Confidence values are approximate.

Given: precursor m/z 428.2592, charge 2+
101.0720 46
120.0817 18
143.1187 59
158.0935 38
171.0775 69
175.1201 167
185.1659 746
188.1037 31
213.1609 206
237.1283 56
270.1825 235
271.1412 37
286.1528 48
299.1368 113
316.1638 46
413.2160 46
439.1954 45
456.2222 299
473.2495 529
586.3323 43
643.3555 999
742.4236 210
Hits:
1) IVVPGNTR, probability 55%
Observed mass: 854.504 Da
Assignments: 175.1201 = y1 | 643.3555 = y6 | 742.4236 = y7 | 213.1609 = b2 | 158.0935 = y1-NH3 | 185.1659 = a2

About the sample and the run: Origin (species): Homo sapiens. Sample details: material: articular cartilage; extract: deep zone. Protein digestion was performed with trypsin. Instrument = Q Exactive.